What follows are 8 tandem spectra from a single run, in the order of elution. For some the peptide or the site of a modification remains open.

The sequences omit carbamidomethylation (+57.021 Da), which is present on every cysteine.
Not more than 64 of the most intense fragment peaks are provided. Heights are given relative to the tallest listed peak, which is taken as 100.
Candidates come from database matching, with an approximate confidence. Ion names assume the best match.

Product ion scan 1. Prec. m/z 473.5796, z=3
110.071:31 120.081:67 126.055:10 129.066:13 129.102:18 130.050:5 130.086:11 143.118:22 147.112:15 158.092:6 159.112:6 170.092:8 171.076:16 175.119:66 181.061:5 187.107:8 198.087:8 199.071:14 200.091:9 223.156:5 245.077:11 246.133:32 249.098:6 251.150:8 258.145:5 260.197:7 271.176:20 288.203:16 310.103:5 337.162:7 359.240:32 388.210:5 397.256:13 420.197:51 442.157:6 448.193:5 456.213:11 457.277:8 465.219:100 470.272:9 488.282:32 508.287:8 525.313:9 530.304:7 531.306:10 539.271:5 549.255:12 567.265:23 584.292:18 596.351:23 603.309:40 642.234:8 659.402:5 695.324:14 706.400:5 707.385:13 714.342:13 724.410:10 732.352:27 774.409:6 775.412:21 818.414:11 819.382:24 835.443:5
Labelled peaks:
y1: 147.112
y2: 260.197
y3: 397.256
y4: 525.313
y5: 596.351
y6: 724.410
b2: 420.197
b3: 567.265
b4: 695.324
y1-H2O: 129.102
y1-NH3: 130.086
y4-NH3: 508.287
y6-NH3: 707.385
y7-NH3: 835.443
b3-H2O: 549.255
a3: 539.271
internal AQH: 337.162
internal QAQH: 465.219
Imm-H: 110.071
Imm-F: 120.081
First choice: K(hex)EFQQAQHLK
Confidence: strong
Not ruled out: none
Calculated monoisotopic mass: 1417.7201 Da
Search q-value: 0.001

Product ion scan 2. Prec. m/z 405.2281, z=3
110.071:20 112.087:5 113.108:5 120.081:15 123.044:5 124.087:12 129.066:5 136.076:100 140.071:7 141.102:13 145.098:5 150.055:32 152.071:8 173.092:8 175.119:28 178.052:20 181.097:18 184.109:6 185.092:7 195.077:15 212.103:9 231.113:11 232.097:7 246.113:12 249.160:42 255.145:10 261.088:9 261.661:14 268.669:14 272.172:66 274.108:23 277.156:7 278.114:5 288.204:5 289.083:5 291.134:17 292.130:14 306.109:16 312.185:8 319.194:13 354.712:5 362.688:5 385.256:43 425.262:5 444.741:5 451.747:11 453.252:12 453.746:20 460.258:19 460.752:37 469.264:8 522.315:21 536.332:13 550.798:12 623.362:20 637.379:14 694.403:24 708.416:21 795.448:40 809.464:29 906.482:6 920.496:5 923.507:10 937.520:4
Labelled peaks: no assignments
First choice: none found

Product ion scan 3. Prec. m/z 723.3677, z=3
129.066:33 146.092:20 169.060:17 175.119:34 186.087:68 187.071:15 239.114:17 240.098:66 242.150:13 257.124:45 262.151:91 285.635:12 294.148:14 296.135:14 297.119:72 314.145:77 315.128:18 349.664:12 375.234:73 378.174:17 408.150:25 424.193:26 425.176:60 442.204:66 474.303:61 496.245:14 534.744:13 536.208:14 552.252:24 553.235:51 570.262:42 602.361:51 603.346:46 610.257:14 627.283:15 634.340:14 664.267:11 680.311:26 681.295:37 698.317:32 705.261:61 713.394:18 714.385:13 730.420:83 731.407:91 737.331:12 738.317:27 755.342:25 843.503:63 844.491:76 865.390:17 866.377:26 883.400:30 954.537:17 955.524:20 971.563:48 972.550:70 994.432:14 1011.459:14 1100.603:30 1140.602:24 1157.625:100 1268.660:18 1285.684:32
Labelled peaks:
y1: 175.119
y2: 262.151
y3: 375.234
y4: 474.303
y5: 603.346
y6: 731.407
y7: 844.491
y8: 972.550
y9: 1100.603
y10: 1157.625
y11: 1285.684
b2: 257.124
b3: 314.145
b4: 442.204
b5: 570.262
b6: 698.317
b7: 755.342
b8: 883.400
b9: 1011.459
y6-H2O: 713.394
y8-H2O: 954.537
y8-NH3: 955.524
y10-NH3: 1140.602
y11-NH3: 1268.660
y11-H2O(2+): 634.340
b2-H2O: 239.114
b2-NH3: 240.098
b3-H2O: 296.135
b3-NH3: 297.119
b4-H2O: 424.193
b4-NH3: 425.176
b5-H2O: 552.252
b5-NH3: 553.235
b6-H2O: 680.311
b6-NH3: 681.295
b7-H2O: 737.331
b7-NH3: 738.317
b8-H2O: 865.390
b8-NH3: 866.377
b9-NH3: 994.432
internal QG: 186.087
internal QL: 242.150
First choice: QQGQQQGQQGQQLQQ(deam)VISR
Confidence: very weak
Not ruled out: QQGQQQGQQGQQ(deam)LQQVISR (very weak); QQGQQQGQQGQ(deam)QLQQVISR (very weak); QQGQQQGQQGQQLQ(deam)QVISR (very weak)

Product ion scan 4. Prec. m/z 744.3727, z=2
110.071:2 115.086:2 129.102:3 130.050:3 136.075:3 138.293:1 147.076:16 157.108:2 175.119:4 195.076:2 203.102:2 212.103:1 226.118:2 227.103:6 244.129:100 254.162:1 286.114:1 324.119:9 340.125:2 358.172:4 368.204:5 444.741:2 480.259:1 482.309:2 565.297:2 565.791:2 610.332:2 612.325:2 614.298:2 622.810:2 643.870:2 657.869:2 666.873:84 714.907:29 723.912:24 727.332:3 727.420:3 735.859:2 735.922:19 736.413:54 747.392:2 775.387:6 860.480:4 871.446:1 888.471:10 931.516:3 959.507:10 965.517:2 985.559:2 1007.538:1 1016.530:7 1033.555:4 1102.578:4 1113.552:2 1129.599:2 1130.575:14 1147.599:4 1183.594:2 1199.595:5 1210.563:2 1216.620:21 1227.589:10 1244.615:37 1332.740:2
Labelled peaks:
y1: 147.076
y2: 244.129
y3: 358.172
b2: 212.103
b3: 368.204
b5: 612.325
b6: 775.387
b7: 888.471
b7(2+): 444.741
b8: 959.507
b8(2+): 480.259
b9: 1016.530
b10: 1130.575
b10(2+): 565.791
b11: 1244.615
b11(2+): 622.810
y1-NH3: 130.050
y2-H2O: 226.118
y2-NH3: 227.103
b2-NH3: 195.076
b7-NH3: 871.446
b10-NH3: 1113.552
b11-NH3: 1227.589
b11-NH3(2+): 614.298
a6: 747.392
a7: 860.480
a8: 931.516
a10: 1102.578
a11: 1216.620
parent-NH3(2+): 735.859
internal PR: 254.162
internal GNN: 286.114
Imm-Y: 136.075
First choice: NPRPFYLAGNNPQ
Confidence: very strong
Not ruled out: none
Calculated monoisotopic mass: 1486.7317 Da
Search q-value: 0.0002
Specificity: one end was not made by the enzyme

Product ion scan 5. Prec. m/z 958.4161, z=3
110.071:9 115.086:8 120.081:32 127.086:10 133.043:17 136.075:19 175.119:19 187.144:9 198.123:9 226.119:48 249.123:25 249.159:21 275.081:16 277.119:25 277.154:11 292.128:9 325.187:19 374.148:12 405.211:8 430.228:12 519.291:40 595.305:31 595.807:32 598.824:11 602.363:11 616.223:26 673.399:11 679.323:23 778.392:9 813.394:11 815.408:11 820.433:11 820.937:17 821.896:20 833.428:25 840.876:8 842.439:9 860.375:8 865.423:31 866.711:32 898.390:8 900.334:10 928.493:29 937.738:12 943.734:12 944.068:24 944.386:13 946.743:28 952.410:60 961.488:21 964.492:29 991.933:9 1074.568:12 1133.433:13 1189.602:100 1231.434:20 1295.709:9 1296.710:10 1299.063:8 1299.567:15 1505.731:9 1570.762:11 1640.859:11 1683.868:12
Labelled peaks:
y1: 175.119
y6: 602.363
y7: 673.399
y8: 833.428
y9: 961.488
y10: 1074.568
y14: 1505.731
y15(2+): 821.896
y16(2+): 898.390
y23(2+): 1299.063
b2: 277.119
b10: 1231.434
b15(2+): 900.334
y8-H2O: 815.408
y15-NH3(2+): 813.394
a2: 249.123
parent-H2O(3+): 952.410
Imm-H: 110.071
Imm-F: 120.081
Imm-C(cam): 133.043
y23(2+) 13C: 1299.567
First choice: FEAGQMEVWDHTSNELQCAGVTVAR with a potassium ion in place of a proton (+37.956 Da) (unlocalised)
Confidence: weak
Not ruled out: none

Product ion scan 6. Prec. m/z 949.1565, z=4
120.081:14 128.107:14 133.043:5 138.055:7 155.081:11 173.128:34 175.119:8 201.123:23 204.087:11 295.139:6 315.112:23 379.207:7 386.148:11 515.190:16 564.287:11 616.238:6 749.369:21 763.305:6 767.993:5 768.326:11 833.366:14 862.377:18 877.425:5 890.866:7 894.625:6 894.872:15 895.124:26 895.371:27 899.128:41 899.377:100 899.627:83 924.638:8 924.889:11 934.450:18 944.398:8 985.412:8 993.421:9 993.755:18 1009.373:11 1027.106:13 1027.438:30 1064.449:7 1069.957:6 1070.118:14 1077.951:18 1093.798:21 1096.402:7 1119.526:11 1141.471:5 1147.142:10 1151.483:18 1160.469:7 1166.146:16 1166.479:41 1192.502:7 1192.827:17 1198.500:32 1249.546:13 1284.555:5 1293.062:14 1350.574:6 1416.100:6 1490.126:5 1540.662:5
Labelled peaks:
y1: 175.119
y3: 379.207
y5: 564.287
y7: 749.369
y8: 877.425
y9: 934.450
y11: 1119.526
y19(2+): 985.412
y21(2+): 1077.951
y22(2+): 1151.483
y24(2+): 1249.546
y25(2+): 1293.062
y26(2+): 1350.574
y27(2+): 1416.100
y34(4+): 899.128
b2: 201.123
y23-NH3(2+): 1192.502
y25-NH3(2+): 1284.555
a2: 173.128
internal PGC: 315.112
internal PGCA: 386.148
internal PGCAE: 515.190
internal PGCAET: 616.238
Imm-F: 120.081
Imm-C(cam): 133.043
y34(4+) 13C: 899.377
y34(4+) 13C2: 899.627
First choice: VTPGCAETFMDSPVFGQGQGQEQGQGQGQGQGQGFR plus a calcium ion in place of two protons (+37.947 Da), site not determined
Confidence: weak
Not ruled out: none

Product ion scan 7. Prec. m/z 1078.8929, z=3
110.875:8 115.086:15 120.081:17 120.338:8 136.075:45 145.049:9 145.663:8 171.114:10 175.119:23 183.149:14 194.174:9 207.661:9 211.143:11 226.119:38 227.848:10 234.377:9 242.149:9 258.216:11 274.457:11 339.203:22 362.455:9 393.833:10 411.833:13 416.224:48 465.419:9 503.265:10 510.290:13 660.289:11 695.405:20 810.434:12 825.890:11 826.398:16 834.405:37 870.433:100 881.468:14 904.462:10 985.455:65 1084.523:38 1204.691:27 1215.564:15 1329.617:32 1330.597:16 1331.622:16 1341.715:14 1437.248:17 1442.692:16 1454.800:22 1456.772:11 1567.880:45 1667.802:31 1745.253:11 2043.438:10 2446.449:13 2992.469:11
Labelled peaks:
y1: 175.119
y4: 416.224
y6: 660.289
y8: 870.433
y9: 985.455
y10: 1084.523
y11: 1215.564
y12: 1329.617
y13: 1442.692
y15: 1667.802
y15(2+): 834.405
b12: 1341.715
b13: 1454.800
b14: 1567.880
y15-NH3(2+): 825.890
internal PI-CO: 183.149
internal PI: 211.143
internal PQ: 226.119
internal QL: 242.149
internal IPQ: 339.203
internal PIIAD: 510.290
internal PNKEII: 695.405
Imm-Y: 136.075
y15-NH3(2+) 13C: 826.398
First choice: VTYPIIADPNKEIIPQLNMVDPIEN(deam)GPSR
Confidence: strong
Not ruled out: none
Calculated monoisotopic mass: 3233.6642 Da
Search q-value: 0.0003

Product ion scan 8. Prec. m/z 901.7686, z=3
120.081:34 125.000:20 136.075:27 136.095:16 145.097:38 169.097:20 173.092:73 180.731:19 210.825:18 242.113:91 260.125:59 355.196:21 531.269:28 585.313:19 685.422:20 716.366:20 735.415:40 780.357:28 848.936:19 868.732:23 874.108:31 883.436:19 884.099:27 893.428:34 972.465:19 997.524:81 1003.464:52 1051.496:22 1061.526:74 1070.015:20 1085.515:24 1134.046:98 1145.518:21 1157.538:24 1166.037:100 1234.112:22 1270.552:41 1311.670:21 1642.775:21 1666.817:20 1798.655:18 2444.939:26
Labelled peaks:
y6: 780.357
y9: 1061.526
y9(2+): 531.269
y17(2+): 1003.464
y20(2+): 1166.037
b2: 173.092
b3: 260.125
b15: 1642.775
y18-NH3(2+): 1051.496
y20-CH4SO(2+): 1134.046
y20-NH3(2+): 1157.538
b3-H2O: 242.113
b4-H2O: 355.196
a2: 145.097
internal PA: 169.097
Imm-Y: 136.075
First choice: TASLPDLPYAYDALEPAISEEIM(ox)R with a sodium ion in place of a proton (+21.982 Da) (unlocalised)
Confidence: weak
Not ruled out: none

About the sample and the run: The study tests bulk oilseed protein isolates from rapeseed, cottonseed and soybean as cheap replacements for recombinant albumin in serum-free media for bovine muscle stem cells. The isolates were characterized by shotgun proteomics to relate their protein composition to their function in culture. Conditions of this sample: organism: Brassica napus; material: rapeseed protein isolate; extract: alkaline extraction, acid precipitation, soluble at pH 7.2, ultrafiltration 3 kDa. Digested with trypsin. Precursors were fragmented using HCD; instrument: Orbitrap Exploris 480.